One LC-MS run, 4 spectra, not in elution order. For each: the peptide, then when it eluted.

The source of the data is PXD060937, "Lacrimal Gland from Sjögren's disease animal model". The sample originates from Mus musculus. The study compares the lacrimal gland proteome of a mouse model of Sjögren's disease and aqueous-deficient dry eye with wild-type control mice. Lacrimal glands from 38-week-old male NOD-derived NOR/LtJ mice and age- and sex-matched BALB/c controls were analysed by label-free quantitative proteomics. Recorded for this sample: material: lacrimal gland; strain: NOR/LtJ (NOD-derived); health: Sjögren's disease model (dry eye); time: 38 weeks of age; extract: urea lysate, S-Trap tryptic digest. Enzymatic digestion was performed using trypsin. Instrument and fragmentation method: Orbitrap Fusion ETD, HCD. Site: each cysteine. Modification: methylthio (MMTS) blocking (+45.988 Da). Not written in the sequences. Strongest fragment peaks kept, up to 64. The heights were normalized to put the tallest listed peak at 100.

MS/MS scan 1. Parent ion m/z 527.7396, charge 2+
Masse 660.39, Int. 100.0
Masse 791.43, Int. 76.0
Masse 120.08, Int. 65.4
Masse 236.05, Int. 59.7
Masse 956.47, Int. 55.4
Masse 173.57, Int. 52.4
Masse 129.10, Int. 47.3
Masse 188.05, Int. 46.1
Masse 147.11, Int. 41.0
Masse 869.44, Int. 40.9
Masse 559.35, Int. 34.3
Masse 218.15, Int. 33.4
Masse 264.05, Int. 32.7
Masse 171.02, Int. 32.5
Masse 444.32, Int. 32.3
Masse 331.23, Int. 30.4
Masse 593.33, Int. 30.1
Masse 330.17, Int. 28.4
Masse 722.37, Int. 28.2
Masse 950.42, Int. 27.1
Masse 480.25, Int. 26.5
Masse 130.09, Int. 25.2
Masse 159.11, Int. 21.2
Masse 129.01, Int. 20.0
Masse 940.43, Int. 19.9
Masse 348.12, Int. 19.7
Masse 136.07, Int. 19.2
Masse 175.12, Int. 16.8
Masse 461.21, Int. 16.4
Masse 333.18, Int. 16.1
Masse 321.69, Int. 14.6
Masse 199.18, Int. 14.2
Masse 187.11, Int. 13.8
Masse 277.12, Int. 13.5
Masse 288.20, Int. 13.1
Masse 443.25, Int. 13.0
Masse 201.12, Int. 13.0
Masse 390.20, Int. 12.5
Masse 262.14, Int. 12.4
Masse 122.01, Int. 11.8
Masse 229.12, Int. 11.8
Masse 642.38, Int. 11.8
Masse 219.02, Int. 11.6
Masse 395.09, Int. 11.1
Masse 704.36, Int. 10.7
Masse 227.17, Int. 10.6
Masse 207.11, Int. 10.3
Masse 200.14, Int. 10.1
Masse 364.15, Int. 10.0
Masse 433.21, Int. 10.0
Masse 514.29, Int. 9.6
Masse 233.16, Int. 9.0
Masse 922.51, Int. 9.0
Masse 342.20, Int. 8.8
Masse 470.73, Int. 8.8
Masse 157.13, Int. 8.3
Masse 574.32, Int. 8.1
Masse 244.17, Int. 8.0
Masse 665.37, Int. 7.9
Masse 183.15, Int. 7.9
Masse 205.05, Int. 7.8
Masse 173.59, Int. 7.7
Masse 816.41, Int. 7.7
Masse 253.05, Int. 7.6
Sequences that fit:
- NCMTDLLAK: confident
Peak assignments:
Masse 660.39, Int. 100.0 (y6)
Masse 791.43, Int. 76.0 (y7)
Masse 120.08, Int. 65.4 (none)
Masse 236.05, Int. 59.7 (a2)
Masse 956.47, Int. 55.4 (none)
Masse 173.57, Int. 52.4 (none)
Masse 129.10, Int. 47.3 (y1-18)
Masse 188.05, Int. 46.1 (none)
Masse 147.11, Int. 41.0 (y1)
Masse 869.44, Int. 40.9 (none)
Masse 559.35, Int. 34.3 (y5)
Masse 218.15, Int. 33.4 (y2)
Masse 264.05, Int. 32.7 (b2)
Masse 171.02, Int. 32.5 (none)
Masse 444.32, Int. 32.3 (y4)
Masse 331.23, Int. 30.4 (y3)
Masse 593.33, Int. 30.1 (none)
Masse 330.17, Int. 28.4 (internal TDL)
Masse 722.37, Int. 28.2 (none)
Masse 950.42, Int. 27.1 (none)
Masse 480.25, Int. 26.5 (none)
Masse 130.09, Int. 25.2 (y1-17)
Masse 159.11, Int. 21.2 (none)
Masse 129.01, Int. 20.0 (none)
Masse 940.43, Int. 19.9 (y8)
Masse 348.12, Int. 19.7 (internal MTD)
Masse 136.07, Int. 19.2 (none)
Masse 175.12, Int. 16.8 (none)
Masse 461.21, Int. 16.4 (internal MTDL)
Masse 333.18, Int. 16.1 (none)
Masse 321.69, Int. 14.6 (y6-18^2+)
Masse 199.18, Int. 14.2 (none)
Masse 187.11, Int. 13.8 (none)
Masse 277.12, Int. 13.5 (none)
Masse 288.20, Int. 13.1 (none)
Masse 443.25, Int. 13.0 (internal TDLL)
Masse 201.12, Int. 13.0 (y2-17)
Masse 390.20, Int. 12.5 (none)
Masse 262.14, Int. 12.4 (none)
Masse 122.01, Int. 11.8 (none)
Masse 229.12, Int. 11.8 (none)
Masse 642.38, Int. 11.8 (y6-18)
Masse 219.02, Int. 11.6 (none)
Masse 395.09, Int. 11.1 (b3)
Masse 704.36, Int. 10.7 (none)
Masse 227.17, Int. 10.6 (none)
Masse 207.11, Int. 10.3 (none)
Masse 200.14, Int. 10.1 (y2-18)
Masse 364.15, Int. 10.0 (none)
Masse 433.21, Int. 10.0 (none)
Masse 514.29, Int. 9.6 (none)
Masse 233.16, Int. 9.0 (none)
Masse 922.51, Int. 9.0 (none)
Masse 342.20, Int. 8.8 (internal DLL)
Masse 470.73, Int. 8.8 (none)
Masse 157.13, Int. 8.3 (none)
Masse 574.32, Int. 8.1 (none)
Masse 244.17, Int. 8.0 (none)
Masse 665.37, Int. 7.9 (none)
Masse 183.15, Int. 7.9 (none)
Masse 205.05, Int. 7.8 (none)
Masse 173.59, Int. 7.7 (none)
Masse 816.41, Int. 7.7 (none)
Masse 253.05, Int. 7.6 (none)
Elution time: 67.2 minutes

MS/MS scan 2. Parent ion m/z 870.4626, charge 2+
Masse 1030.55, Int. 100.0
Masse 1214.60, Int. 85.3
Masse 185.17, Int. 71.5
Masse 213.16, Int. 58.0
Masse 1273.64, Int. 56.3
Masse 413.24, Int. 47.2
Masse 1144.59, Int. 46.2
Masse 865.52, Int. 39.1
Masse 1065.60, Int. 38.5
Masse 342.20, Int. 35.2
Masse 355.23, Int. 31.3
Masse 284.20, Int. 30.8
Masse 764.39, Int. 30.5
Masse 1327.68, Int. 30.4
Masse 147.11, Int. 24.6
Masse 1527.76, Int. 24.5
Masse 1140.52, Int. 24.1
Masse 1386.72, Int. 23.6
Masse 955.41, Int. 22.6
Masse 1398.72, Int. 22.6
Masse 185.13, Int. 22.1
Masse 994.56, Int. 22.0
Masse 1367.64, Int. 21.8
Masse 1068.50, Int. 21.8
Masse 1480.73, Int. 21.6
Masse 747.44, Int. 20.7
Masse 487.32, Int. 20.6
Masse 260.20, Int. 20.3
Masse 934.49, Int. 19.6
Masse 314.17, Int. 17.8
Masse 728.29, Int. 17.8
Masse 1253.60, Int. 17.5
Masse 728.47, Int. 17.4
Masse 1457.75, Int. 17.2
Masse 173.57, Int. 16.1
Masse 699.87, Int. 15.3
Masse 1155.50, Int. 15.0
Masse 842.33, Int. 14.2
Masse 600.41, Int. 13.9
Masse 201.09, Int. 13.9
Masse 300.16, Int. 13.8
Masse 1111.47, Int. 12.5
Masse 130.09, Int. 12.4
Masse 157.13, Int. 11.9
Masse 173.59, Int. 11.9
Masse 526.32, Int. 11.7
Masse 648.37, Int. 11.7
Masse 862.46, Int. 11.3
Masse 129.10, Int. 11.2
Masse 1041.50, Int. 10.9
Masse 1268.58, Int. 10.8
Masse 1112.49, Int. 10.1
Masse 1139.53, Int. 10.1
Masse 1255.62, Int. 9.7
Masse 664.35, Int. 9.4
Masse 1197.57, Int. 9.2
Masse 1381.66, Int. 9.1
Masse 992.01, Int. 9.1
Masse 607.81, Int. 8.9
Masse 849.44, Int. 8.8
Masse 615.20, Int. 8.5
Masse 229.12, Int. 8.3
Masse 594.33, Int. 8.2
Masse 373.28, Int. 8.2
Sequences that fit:
- LVEALCAEHQINLIK: confident
Peak assignments:
Masse 1030.55, Int. 100.0 (none)
Masse 1214.60, Int. 85.3 (y10)
Masse 185.17, Int. 71.5 (a2)
Masse 213.16, Int. 58.0 (b2)
Masse 1273.64, Int. 56.3 (none)
Masse 413.24, Int. 47.2 (b4)
Masse 1144.59, Int. 46.2 (none)
Masse 865.52, Int. 39.1 (y7)
Masse 1065.60, Int. 38.5 (y9)
Masse 342.20, Int. 35.2 (b3)
Masse 355.23, Int. 31.3 (none)
Masse 284.20, Int. 30.8 (none)
Masse 764.39, Int. 30.5 (y13^2+)
Masse 1327.68, Int. 30.4 (y11)
Masse 147.11, Int. 24.6 (y1)
Masse 1527.76, Int. 24.5 (y13)
Masse 1140.52, Int. 24.1 (b10)
Masse 1386.72, Int. 23.6 (none)
Masse 955.41, Int. 22.6 (none)
Masse 1398.72, Int. 22.6 (y12)
Masse 185.13, Int. 22.1 (none)
Masse 994.56, Int. 22.0 (y8)
Masse 1367.64, Int. 21.8 (b12)
Masse 1068.50, Int. 21.8 (none)
Masse 1480.73, Int. 21.6 (b13)
Masse 747.44, Int. 20.7 (none)
Masse 487.32, Int. 20.6 (y4)
Masse 260.20, Int. 20.3 (y2)
Masse 934.49, Int. 19.6 (none)
Masse 314.17, Int. 17.8 (internal EAL)
Masse 728.29, Int. 17.8 (none)
Masse 1253.60, Int. 17.5 (b11)
Masse 728.47, Int. 17.4 (y6)
Masse 1457.75, Int. 17.2 (none)
Masse 173.57, Int. 16.1 (none)
Masse 699.87, Int. 15.3 (y12^2+)
Masse 1155.50, Int. 15.0 (none)
Masse 842.33, Int. 14.2 (none)
Masse 600.41, Int. 13.9 (y5)
Masse 201.09, Int. 13.9 (internal EA)
Masse 300.16, Int. 13.8 (internal VEA)
Masse 1111.47, Int. 12.5 (none)
Masse 130.09, Int. 12.4 (y1-17)
Masse 157.13, Int. 11.9 (none)
Masse 173.59, Int. 11.9 (none)
Masse 526.32, Int. 11.7 (b5)
Masse 648.37, Int. 11.7 (none)
Masse 862.46, Int. 11.3 (none)
Masse 129.10, Int. 11.2 (y1-18)
Masse 1041.50, Int. 10.9 (none)
Masse 1268.58, Int. 10.8 (none)
Masse 1112.49, Int. 10.1 (none)
Masse 1139.53, Int. 10.1 (none)
Masse 1255.62, Int. 9.7 (none)
Masse 664.35, Int. 9.4 (y11^2+)
Masse 1197.57, Int. 9.2 (y10-17)
Masse 1381.66, Int. 9.1 (none)
Masse 992.01, Int. 9.1 (none)
Masse 607.81, Int. 8.9 (y10^2+)
Masse 849.44, Int. 8.8 (none)
Masse 615.20, Int. 8.5 (none)
Masse 229.12, Int. 8.3 (internal VE)
Masse 594.33, Int. 8.2 (none)
Masse 373.28, Int. 8.2 (y3)
Looks chimeric with: AIVAIENPADVSVISSR, charge 2, m/z 870.98; its peaks: 185.13 is b2, 284.20 is b3, 355.23 is b4, 648.37 is y6, 747.44 is y7, 862.46 is y8, 1030.55 is y10, 1144.59 is y11, 1273.64 is y12, 1386.72 is y13, 1457.75 is y14
Elution time: 64.4 minutes

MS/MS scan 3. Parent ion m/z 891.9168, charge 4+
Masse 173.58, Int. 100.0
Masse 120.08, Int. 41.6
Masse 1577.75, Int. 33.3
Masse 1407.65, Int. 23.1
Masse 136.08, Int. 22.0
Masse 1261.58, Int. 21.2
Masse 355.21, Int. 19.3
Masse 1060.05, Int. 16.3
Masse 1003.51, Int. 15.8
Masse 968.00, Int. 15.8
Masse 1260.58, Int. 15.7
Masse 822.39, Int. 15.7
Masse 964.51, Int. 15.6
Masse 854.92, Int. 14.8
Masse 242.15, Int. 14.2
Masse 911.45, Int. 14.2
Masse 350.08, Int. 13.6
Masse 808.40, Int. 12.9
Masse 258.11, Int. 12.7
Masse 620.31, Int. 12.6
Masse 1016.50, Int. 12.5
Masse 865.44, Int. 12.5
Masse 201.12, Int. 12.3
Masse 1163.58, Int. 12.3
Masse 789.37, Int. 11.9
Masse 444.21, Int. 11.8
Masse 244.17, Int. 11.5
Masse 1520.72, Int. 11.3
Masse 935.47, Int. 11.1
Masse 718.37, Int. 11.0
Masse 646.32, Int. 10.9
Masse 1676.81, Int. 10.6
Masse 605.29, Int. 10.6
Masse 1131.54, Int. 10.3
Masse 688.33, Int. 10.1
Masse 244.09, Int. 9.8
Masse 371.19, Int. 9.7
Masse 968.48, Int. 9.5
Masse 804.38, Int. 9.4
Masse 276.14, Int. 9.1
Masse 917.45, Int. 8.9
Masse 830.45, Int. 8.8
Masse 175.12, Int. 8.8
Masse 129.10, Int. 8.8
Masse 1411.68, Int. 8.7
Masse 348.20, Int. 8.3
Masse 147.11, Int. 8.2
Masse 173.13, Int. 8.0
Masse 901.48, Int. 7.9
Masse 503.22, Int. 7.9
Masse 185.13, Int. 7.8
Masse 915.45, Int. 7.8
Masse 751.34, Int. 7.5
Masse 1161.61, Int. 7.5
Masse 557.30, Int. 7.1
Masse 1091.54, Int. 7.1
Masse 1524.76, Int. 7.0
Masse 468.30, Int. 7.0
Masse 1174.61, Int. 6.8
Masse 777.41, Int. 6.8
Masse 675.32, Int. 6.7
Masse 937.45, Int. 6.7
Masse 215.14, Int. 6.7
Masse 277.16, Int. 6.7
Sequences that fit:
- FQSSAVMALQEACEAYLVGLFEDTNLCAIHAK: confident
Peak assignments:
Masse 173.58, Int. 100.0 (none)
Masse 120.08, Int. 41.6 (imm F)
Masse 1577.75, Int. 33.3 (y14)
Masse 1407.65, Int. 23.1 (y12)
Masse 136.08, Int. 22.0 (imm Y)
Masse 1261.58, Int. 21.2 (y11 isotope)
Masse 355.21, Int. 19.3 (y3)
Masse 1060.05, Int. 16.3 (none)
Masse 1003.51, Int. 15.8 (y18-18^2+)
Masse 968.00, Int. 15.8 (y17-18^2+)
Masse 1260.58, Int. 15.7 (y11)
Masse 822.39, Int. 15.7 (b8)
Masse 964.51, Int. 15.6 (none)
Masse 854.92, Int. 14.8 (none)
Masse 242.15, Int. 14.2 (internal LQ)
Masse 911.45, Int. 14.2 (none)
Masse 350.08, Int. 13.6 (internal EAC)
Masse 808.40, Int. 12.9 (none)
Masse 258.11, Int. 12.7 (internal QE)
Masse 620.31, Int. 12.6 (b6)
Masse 1016.50, Int. 12.5 (y9)
Masse 865.44, Int. 12.5 (none)
Masse 201.12, Int. 12.3 (y2-17)
Masse 1163.58, Int. 12.3 (none)
Masse 789.37, Int. 11.9 (y14^2+)
Masse 444.21, Int. 11.8 (internal DTNL)
Masse 244.17, Int. 11.5 (none)
Masse 1520.72, Int. 11.3 (y13)
Masse 935.47, Int. 11.1 (b9)
Masse 718.37, Int. 11.0 (none)
Masse 646.32, Int. 10.9 (none)
Masse 1676.81, Int. 10.6 (y15)
Masse 605.29, Int. 10.6 (none)
Masse 1131.54, Int. 10.3 (y10)
Masse 688.33, Int. 10.1 (y6)
Masse 244.09, Int. 9.8 (none)
Masse 371.19, Int. 9.7 (internal LQE)
Masse 968.48, Int. 9.5 (y17-17^2+)
Masse 804.38, Int. 9.4 (b8-18)
Masse 276.14, Int. 9.1 (b2)
Masse 917.45, Int. 8.9 (b9-18)
Masse 830.45, Int. 8.8 (none)
Masse 175.12, Int. 8.8 (none)
Masse 129.10, Int. 8.8 (y1-18)
Masse 1411.68, Int. 8.7 (none)
Masse 348.20, Int. 8.3 (internal AYL)
Masse 147.11, Int. 8.2 (y1)
Masse 173.13, Int. 8.0 (none)
Masse 901.48, Int. 7.9 (none)
Masse 503.22, Int. 7.9 (b5-18)
Masse 185.13, Int. 7.8 (internal AL)
Masse 915.45, Int. 7.8 (y8)
Masse 751.34, Int. 7.5 (b7)
Masse 1161.61, Int. 7.5 (none)
Masse 557.30, Int. 7.1 (none)
Masse 1091.54, Int. 7.1 (none)
Masse 1524.76, Int. 7.0 (none)
Masse 468.30, Int. 7.0 (y4)
Masse 1174.61, Int. 6.8 (none)
Masse 777.41, Int. 6.8 (none)
Masse 675.32, Int. 6.7 (none)
Masse 937.45, Int. 6.7 (none)
Masse 215.14, Int. 6.7 (none)
Masse 277.16, Int. 6.7 (internal YL)
Elution time: 130.0 minutes

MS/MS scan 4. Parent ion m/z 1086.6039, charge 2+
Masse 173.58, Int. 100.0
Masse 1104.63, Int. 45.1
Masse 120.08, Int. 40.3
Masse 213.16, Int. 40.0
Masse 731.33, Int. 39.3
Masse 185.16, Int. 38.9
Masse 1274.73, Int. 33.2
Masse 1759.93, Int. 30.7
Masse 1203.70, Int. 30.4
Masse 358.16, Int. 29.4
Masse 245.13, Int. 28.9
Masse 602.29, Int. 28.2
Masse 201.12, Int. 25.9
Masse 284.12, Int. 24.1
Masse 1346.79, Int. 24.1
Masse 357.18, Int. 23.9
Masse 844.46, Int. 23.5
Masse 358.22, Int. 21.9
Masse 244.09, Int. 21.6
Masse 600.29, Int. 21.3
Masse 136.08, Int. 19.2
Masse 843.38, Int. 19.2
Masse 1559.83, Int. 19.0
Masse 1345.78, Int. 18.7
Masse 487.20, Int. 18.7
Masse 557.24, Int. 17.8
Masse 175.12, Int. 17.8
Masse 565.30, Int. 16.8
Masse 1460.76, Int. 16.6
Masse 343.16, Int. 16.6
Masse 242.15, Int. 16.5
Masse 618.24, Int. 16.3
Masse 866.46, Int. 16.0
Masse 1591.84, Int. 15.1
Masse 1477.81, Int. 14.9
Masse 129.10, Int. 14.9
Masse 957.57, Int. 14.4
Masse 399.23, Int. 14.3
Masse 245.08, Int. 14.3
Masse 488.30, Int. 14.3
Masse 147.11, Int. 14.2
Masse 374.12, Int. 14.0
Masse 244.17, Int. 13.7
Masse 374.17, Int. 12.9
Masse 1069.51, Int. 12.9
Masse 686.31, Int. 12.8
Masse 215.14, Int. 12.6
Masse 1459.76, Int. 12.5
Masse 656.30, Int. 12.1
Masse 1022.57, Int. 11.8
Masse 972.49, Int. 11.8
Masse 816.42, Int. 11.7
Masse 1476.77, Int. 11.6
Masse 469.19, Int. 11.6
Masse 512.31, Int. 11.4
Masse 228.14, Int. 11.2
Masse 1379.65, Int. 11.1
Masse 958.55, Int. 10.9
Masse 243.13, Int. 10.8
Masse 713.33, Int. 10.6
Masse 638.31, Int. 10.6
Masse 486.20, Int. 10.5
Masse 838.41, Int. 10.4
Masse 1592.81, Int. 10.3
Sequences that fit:
- LVLSPADMAAVFINLEDLIK: confident
Peak assignments:
Masse 173.58, Int. 100.0 (none)
Masse 1104.63, Int. 45.1 (y9)
Masse 120.08, Int. 40.3 (imm F)
Masse 213.16, Int. 40.0 (b2)
Masse 731.33, Int. 39.3 (none)
Masse 185.16, Int. 38.9 (a2)
Masse 1274.73, Int. 33.2 (y11)
Masse 1759.93, Int. 30.7 (y16)
Masse 1203.70, Int. 30.4 (y10)
Masse 358.16, Int. 29.4 (internal LED)
Masse 245.13, Int. 28.9 (none)
Masse 602.29, Int. 28.2 (none)
Masse 201.12, Int. 25.9 (none)
Masse 284.12, Int. 24.1 (internal PAD)
Masse 1346.79, Int. 24.1 (y12 isotope)
Masse 357.18, Int. 23.9 (internal NLE)
Masse 844.46, Int. 23.5 (none)
Masse 358.22, Int. 21.9 (none)
Masse 244.09, Int. 21.6 (none)
Masse 600.29, Int. 21.3 (none)
Masse 136.08, Int. 19.2 (none)
Masse 843.38, Int. 19.2 (none)
Masse 1559.83, Int. 19.0 (none)
Masse 1345.78, Int. 18.7 (y12)
Masse 487.20, Int. 18.7 (none)
Masse 557.24, Int. 17.8 (none)
Masse 175.12, Int. 17.8 (none)
Masse 565.30, Int. 16.8 (none)
Masse 1460.76, Int. 16.6 (none)
Masse 343.16, Int. 16.6 (none)
Masse 242.15, Int. 16.5 (internal AAV)
Masse 618.24, Int. 16.3 (none)
Masse 866.46, Int. 16.0 (none)
Masse 1591.84, Int. 15.1 (y14)
Masse 1477.81, Int. 14.9 (none)
Masse 129.10, Int. 14.9 (y1-18)
Masse 957.57, Int. 14.4 (none)
Masse 399.23, Int. 14.3 (none)
Masse 245.08, Int. 14.3 (none)
Masse 488.30, Int. 14.3 (y4)
Masse 147.11, Int. 14.2 (y1)
Masse 374.12, Int. 14.0 (none)
Masse 244.17, Int. 13.7 (none)
Masse 374.17, Int. 12.9 (none)
Masse 1069.51, Int. 12.9 (none)
Masse 686.31, Int. 12.8 (none)
Masse 215.14, Int. 12.6 (none)
Masse 1459.76, Int. 12.5 (none)
Masse 656.30, Int. 12.1 (none)
Masse 1022.57, Int. 11.8 (none)
Masse 972.49, Int. 11.8 (none)
Masse 816.42, Int. 11.7 (none)
Masse 1476.77, Int. 11.6 (none)
Masse 469.19, Int. 11.6 (none)
Masse 512.31, Int. 11.4 (none)
Masse 228.14, Int. 11.2 (none)
Masse 1379.65, Int. 11.1 (none)
Masse 958.55, Int. 10.9 (none)
Masse 243.13, Int. 10.8 (none)
Masse 713.33, Int. 10.6 (none)
Masse 638.31, Int. 10.6 (none)
Masse 486.20, Int. 10.5 (internal PADMA)
Masse 838.41, Int. 10.4 (none)
Masse 1592.81, Int. 10.3 (none)
Elution time: 121.8 minutes